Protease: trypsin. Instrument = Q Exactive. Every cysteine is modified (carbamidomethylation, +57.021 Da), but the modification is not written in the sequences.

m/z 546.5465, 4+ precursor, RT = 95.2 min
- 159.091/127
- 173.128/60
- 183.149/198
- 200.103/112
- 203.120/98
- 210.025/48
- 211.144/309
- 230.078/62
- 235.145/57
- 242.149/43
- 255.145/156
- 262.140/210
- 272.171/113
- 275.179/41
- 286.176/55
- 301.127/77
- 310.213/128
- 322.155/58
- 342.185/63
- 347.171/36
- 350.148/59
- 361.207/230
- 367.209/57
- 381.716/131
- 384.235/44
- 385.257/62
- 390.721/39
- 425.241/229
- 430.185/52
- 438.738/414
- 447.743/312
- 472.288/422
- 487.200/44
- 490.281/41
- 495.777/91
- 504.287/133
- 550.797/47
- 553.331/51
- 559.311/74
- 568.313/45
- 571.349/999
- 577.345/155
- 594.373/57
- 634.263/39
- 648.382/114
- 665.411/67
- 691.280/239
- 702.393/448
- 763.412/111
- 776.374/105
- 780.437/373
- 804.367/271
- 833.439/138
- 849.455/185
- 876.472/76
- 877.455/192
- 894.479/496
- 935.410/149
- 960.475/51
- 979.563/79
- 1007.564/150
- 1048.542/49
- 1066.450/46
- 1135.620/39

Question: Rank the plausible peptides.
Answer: {"QVRPIADNLQAQFMPLVDK": "near certain"}

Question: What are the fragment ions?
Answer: int PI-28 at 183.15, int QA at 200.10, int PI at 211.14, int DN at 230.08, int LQ at 242.15, y2 at 262.14, y5^2 at 286.18, int PLV at 310.21, int MPL at 342.19, int AQF at 347.17, y3 at 361.21, b3-17 at 367.21, b7-18^2 at 381.72, b3 at 384.24, b7^2 at 390.72, int PLVD at 425.24, b8-18^2 at 438.74, b8^2 at 447.74, b9-17^2 at 495.78, b9^2 at 504.29, y5-18 at 553.33, b10-18^2 at 559.31, b10^2 at 568.31, y5 at 571.35, b5-17 at 577.35, b5 at 594.37, b6-17 at 648.38, b6 at 665.41, y6 at 702.39, b7-17 at 763.41, b7 at 780.44, y7 at 849.46, b8-18 at 876.47, b8-17 at 877.46, b8 at 894.48, y8-17 at 960.48, a9 at 979.56, b9 at 1007.56, y9 at 1048.54, b10 at 1135.62
Apparently also in the isolation window: HYFGEGIMMVSIPR (3+), giving y2 at 272.17, b2 at 301.13, y3 at 385.26, y4 at 472.29, b5 at 634.26, b6 at 691.28, b7 at 804.37, y7 at 833.44, b8 at 935.41, b9 at 1066.45